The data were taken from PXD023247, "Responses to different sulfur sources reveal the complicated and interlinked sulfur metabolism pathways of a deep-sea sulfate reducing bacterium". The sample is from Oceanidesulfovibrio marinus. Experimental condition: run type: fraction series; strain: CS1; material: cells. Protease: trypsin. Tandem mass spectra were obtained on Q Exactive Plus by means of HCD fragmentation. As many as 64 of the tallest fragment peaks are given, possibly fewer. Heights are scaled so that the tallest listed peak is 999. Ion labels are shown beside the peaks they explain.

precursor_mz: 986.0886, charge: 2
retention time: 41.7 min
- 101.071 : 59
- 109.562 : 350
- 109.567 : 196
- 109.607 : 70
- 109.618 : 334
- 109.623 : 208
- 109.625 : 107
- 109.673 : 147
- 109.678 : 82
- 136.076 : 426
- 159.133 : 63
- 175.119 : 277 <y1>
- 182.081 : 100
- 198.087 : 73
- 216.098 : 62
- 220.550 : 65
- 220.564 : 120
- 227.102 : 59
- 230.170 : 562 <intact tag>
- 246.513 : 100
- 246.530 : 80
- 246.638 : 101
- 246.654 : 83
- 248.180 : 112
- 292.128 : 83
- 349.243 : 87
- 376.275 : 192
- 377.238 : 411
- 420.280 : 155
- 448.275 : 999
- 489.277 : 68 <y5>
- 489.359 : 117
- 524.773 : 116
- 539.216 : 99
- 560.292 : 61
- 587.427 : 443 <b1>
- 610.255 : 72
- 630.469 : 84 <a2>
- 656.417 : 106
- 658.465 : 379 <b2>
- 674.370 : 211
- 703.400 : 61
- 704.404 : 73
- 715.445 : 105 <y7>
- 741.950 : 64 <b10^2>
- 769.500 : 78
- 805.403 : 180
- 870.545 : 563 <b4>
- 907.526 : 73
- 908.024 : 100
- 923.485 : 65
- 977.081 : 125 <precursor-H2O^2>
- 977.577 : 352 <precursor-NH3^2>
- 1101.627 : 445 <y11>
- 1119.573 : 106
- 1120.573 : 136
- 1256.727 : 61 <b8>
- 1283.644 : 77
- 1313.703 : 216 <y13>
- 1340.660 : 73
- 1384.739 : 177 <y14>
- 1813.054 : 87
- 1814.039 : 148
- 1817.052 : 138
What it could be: {"[+229.1629]-K[+229.1629]APDLGSEILGSVAR": "90%"}
Molecular formula: C81[13C]8H153N21[15N]2O26
Calculated mass: 1970.1566 Da
Neutral mass: 1970.163 Da
Residues the ladder does not order: P3-D4, L5-E8, G11-A14